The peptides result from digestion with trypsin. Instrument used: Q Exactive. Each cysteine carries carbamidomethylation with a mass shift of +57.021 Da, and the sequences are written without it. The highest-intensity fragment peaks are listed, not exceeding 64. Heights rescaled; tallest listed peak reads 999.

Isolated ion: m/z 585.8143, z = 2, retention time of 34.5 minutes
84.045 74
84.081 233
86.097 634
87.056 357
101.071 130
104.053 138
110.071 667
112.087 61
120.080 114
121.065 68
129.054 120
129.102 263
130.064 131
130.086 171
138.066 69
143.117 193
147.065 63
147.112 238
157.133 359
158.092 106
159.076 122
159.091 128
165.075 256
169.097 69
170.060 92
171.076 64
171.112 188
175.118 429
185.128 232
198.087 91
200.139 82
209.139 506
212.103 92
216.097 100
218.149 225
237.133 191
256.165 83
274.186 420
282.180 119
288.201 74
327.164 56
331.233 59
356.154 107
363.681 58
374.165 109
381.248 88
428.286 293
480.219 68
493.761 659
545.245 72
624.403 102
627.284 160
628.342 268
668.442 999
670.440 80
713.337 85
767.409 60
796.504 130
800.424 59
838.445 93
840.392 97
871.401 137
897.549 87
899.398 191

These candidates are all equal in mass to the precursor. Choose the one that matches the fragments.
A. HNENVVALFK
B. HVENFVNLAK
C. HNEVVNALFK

B, that is, HVENFVNLAK.

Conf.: confident, 99%
Marked peaks: 84.045 imm(E-H2O), 84.081 imm(K-NH3), 86.097 imm(L/I), 87.056 imm(N), 110.071 imm(H), 120.080 imm(F), 129.102 y1-H2O, 130.086 y1-NH3, 147.112 y1, 200.139 y2-H2O, 209.139 a2, 218.149 y2, 237.133 b2, 331.233 y3, 363.681 b6(2+), 480.219 b4, 627.284 b5, 840.392 b7